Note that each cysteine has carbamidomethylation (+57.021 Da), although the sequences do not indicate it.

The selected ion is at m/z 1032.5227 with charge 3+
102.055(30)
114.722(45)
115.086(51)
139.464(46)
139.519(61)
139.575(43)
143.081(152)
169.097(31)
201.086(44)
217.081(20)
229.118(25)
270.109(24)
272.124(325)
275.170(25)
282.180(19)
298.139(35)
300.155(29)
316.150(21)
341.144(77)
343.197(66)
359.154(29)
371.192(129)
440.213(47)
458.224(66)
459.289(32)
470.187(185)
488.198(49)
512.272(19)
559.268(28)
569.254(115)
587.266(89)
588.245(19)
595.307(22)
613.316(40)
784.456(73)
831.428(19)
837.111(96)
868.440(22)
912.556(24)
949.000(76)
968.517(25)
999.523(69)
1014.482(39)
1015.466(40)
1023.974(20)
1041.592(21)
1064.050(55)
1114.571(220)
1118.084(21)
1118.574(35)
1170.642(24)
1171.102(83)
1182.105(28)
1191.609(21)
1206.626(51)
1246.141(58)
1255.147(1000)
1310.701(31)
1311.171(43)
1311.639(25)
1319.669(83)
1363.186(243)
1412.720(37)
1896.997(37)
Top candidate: AAEVSEPALTETPAEEATKEEKPVEAIQK 99%
Formula: C133H219N33O51
Theoretical neutral mass: 3094.5558 Da
Precursor mass error: -3.1 ppm
Intensity explained: 79%
Precursor neutral mass: 3094.546 Da
Peak identities: 102.055 E immonium; 115.086 a2; 143.081 b2; 169.097 internal-PA; 201.086 internal-AE; 217.081 internal-SE; 229.118 internal-EV; 272.124 b3; 275.170 y2; 282.180 internal-PAL; 298.139 internal-EPA; 300.155 internal-AEV; 316.150 internal-EVS; 343.197 a4; 371.192 b4; 440.213 b5-H2O; 458.224 b5; 459.289 y4; 512.272 internal-PALTE; 559.268 a6; 569.254 b6-H2O; 587.266 b6; 613.316 internal-PALTET; 784.456 y7; 868.440 b9; 912.556 y8; 949.000 y17²⁺; 999.523 y18²⁺; 1041.592 y9; 1064.050 y19²⁺; 1114.571 y20²⁺; 1170.642 y10; 1171.102 y21²⁺; 1206.626 y22²⁺; 1246.141 y23-H2O²⁺; 1255.147 y23²⁺; 1311.171 y24-NH3²⁺; 1319.669 y24²⁺; 1363.186 y25²⁺; 1412.720 y26²⁺; 1896.997 y17

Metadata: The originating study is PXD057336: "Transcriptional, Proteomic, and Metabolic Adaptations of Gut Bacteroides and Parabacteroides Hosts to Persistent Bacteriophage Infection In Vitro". Digestion enzyme: trypsin. These are HCD spectra acquired on Orbitrap Exploris 480.